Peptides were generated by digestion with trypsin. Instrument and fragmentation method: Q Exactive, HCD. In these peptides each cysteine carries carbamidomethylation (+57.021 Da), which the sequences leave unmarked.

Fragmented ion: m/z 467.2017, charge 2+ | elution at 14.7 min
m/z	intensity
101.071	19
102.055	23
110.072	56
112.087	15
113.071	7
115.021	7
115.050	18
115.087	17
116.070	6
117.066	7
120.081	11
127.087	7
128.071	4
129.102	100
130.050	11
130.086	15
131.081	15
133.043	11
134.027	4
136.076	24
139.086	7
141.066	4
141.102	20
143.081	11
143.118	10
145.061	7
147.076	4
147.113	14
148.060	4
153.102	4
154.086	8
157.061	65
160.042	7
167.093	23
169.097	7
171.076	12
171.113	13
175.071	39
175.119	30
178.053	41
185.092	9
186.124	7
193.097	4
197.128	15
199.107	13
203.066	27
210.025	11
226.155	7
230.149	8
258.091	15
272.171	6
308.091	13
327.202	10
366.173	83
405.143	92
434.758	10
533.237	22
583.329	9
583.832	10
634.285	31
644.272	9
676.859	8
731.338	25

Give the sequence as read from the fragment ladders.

The 2+ precursor ion, m/z 467.2017, has neutral mass 932.389 Da.

Series: y; read from: C-terminus; start: water plus a proton (19.018):
y1 148.060: +129.042 = E
y2 308.091: +160.031 = C(+57.02)
y3 405.143: +97.052 = P
y4 533.237: +128.094 = K
y5 634.285: +101.048 = T
y6 731.338: +97.053 = P
Step from the last y ion to MH+: 202.06 = a gap (could be A + M, or D + S, in either order)

From these steps alone: <gap 202.06>PTKPCE.

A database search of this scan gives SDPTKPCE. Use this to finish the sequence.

202.06: SD, 202.059 by calculation
Calculated mass 932.391 Da; observed 932.389 Da.

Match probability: 99%
Interpreted peaks: 148.060 [y1], 308.091 [y2], 405.143 [y3], 533.237 [y4], 634.285 [y5], 731.338 [y6], 366.173 [y6(2+)], 203.066 [b2], 130.050 [y1-H2O], 175.071 [a2], 327.202 [int. PTK], 102.055 [Imm-E], 133.043 [Imm-C(cam)]